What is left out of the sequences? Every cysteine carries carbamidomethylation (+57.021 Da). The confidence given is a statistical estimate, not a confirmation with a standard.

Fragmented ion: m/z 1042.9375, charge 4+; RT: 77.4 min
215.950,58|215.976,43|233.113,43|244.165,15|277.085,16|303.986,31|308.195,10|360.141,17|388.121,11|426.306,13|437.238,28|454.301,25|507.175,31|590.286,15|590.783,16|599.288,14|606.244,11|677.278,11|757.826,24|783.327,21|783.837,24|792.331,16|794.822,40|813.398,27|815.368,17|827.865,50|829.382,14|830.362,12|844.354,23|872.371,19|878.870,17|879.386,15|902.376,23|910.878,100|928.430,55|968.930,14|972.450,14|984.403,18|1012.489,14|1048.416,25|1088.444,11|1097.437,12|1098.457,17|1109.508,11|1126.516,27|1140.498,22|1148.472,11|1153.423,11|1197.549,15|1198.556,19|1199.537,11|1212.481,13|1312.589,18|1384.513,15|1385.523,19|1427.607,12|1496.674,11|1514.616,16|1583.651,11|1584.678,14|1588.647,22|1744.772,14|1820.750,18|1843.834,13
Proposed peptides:
- LGLGIDEDDPTADDSSAAVTEEM[+15.9949]PPLEGDDDTSRM[+15.9949]EEVD, 90%
Mods: oxidation on M23 and oxidation on M35
Elemental formula: C167H262N42O78S2
Precursor error: -1.4 ppm
Intensity explained: 43%
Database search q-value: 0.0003
Species: Bos taurus
Fragment ions:
215.950,58 (?)|215.976,43 (?)|233.113,43 (y2)|244.165,15 (?)|277.085,16 (?)|303.986,31 (?)|308.195,10 (int. PPL)|360.141,17 (int. TEE)|388.121,11 (?)|426.306,13 (a5)|437.238,28 (int. PPLE)|454.301,25 (b5)|507.175,31 (int. TEEM[+15.9949])|590.286,15 (?)|590.783,16 (?)|599.288,14 (?)|606.244,11 (?)|677.278,11 (?)|757.826,24 (?)|783.327,21 (?)|783.837,24 (?)|792.331,16 (?)|794.822,40 (?)|813.398,27 (b8)|815.368,17 (?)|827.865,50 (?)|829.382,14 (?)|830.362,12 (?)|844.354,23 (?)|872.371,19 (?)|878.870,17 (?)|879.386,15 (?)|902.376,23 (y16-NH3++)|910.878,100 (y16++)|928.430,55 (b9)|968.930,14 (?)|972.450,14 (?)|984.403,18 (y17++)|1012.489,14 (?)|1048.416,25 (?)|1088.444,11 (?)|1097.437,12 (y9)|1098.457,17 (?)|1109.508,11 (?)|1126.516,27 (b11)|1140.498,22 (?)|1148.472,11 (y10-CH4SO)|1153.423,11 (?)|1197.549,15 (b12)|1198.556,19 (b12 isotope)|1199.537,11 (?)|1212.481,13 (y10)|1312.589,18 (b13)|1384.513,15 (y12)|1385.523,19 (y12 isotope)|1427.607,12 (b14)|1496.674,11 (?)|1514.616,16 (?)|1583.651,11 (b16-H2O)|1584.678,14 (?)|1588.647,22 (?)|1744.772,14 (?)|1820.750,18 (y16)|1843.834,13 (?)

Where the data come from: The sample comes from Bos taurus. Recorded for this sample: material: testes parenchyma. Digestion: trypsin. Spectra were recorded on Q Exactive using HCD fragmentation.